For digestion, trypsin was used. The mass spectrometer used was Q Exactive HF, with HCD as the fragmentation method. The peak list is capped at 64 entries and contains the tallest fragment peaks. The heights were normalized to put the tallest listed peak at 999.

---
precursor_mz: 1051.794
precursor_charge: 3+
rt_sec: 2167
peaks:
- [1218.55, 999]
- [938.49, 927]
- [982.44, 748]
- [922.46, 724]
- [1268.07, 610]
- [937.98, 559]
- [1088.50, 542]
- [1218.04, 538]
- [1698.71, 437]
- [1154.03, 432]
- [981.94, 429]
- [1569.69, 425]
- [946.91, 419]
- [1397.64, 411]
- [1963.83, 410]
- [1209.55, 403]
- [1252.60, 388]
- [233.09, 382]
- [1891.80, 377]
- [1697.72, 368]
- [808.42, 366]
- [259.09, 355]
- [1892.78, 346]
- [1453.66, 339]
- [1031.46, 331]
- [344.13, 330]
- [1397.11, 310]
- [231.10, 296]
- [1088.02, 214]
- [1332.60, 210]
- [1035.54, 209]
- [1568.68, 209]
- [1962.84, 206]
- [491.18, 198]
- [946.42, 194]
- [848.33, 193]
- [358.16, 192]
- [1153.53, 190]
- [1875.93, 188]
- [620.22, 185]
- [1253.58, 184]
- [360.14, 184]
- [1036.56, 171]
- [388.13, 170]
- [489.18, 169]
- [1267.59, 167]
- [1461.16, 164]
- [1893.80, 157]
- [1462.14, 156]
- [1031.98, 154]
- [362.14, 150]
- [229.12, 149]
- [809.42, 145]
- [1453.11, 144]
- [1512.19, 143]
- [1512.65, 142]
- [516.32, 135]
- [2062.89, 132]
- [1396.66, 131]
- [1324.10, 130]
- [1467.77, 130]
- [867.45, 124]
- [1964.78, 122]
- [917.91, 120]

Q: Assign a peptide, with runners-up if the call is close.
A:
  MTEEEVEMLVAGHEDSNGC(+57.02)INYEELVR, probability 99%

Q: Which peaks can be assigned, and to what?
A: 1218.55 [y21++ isotope] | 982.44 [y17++ isotope] | 922.46 [y7] | 1218.04 [y21++] | 1698.71 [y14 isotope] | 1154.03 [y20++ isotope] | 981.94 [y17++] | 1963.83 [y17 isotope] | 1209.55 [y21-NH3++] | 1252.60 [y10] | 233.09 [b2] | 1891.80 [y16] | 1697.72 [y14] | 808.42 [y6] | 1453.66 [y12] | 1031.46 [y18++] | 344.13 [b3-H2O] | 1088.02 [y19++] | 1035.54 [y8] | 1568.68 [y13] | 1962.84 [y17] | 491.18 [b4] | 946.42 [y16++] | 848.33 [b7] | 358.16 [int EEV] | 1153.53 [y20++] | 620.22 [b5] | 360.14 [int TEE] | 388.13 [int EEE] | 489.18 [int TEEE] | 1267.59 [y22++] | 1461.16 [y25++] | 362.14 [b3] | 516.32 [y4] | 917.91 [y15++]

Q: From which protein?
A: Isoform Smooth muscle of Myosin light polypeptide 6 (MYL6, P60660-2), residues 120 to 146.

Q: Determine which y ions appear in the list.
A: y4, y6, y7, y8, y10, y12, y13, y14, y15, y16, y17, y18, y19, y20, y21, y22 and y25.

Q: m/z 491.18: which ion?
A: At m/z 491.18 the ion is b4, which denotes the first 4 residues (MTEE), charge 1+.

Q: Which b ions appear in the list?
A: b2, b3, b4, b5 and b7.